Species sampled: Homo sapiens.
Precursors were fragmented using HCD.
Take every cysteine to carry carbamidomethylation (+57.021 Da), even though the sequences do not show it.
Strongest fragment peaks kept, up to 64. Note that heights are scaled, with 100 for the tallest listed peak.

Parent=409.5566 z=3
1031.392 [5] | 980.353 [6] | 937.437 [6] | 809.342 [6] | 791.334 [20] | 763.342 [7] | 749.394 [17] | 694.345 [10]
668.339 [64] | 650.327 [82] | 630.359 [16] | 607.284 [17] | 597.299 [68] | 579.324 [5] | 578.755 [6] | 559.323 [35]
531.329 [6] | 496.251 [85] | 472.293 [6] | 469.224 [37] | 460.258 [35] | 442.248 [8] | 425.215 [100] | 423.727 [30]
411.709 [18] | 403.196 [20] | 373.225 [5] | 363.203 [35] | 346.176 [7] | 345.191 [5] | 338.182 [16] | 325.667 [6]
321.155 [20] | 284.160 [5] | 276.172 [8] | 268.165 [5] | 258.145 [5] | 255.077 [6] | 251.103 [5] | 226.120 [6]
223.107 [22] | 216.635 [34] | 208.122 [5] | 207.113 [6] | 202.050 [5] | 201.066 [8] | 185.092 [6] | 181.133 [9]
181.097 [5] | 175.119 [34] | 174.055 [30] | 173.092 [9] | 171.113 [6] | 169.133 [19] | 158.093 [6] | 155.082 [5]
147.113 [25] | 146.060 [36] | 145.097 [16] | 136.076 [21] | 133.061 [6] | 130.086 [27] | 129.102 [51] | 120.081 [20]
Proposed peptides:
#1 KFSPVATASYR (confidence 0.99)
Backbone bonds with an ion: 9 of 10
Protein's organism: Homo sapiens
Measured neutral mass: 1225.648 Da
Order not shown by the fragments: K1-F2
Peaks accounted for: imm(F) 120.08; imm(Y) 136.08; AT-CO internal 145.10; AT-H2O internal 155.08; y1-NH3 158.09; VA internal 171.11; AT internal 173.09; y1 175.12; SP internal 185.09; SY-CO internal 223.11; SY internal 251.10; PVA internal 268.17; b2 276.17; SPV internal 284.16; y2-NH3 321.16; y6-H2O^2 325.67; y2 338.18; b3-H2O 345.19; b3-NH3 346.18; b3 363.20; y8-H2O^2 423.73; y3 425.22; b4-H2O 442.25; b4 460.26; y4 496.25; a5 531.33; b5 559.32; y5 597.30; b6 630.36; y6-H2O 650.33; y6 668.34; y7-H2O 749.39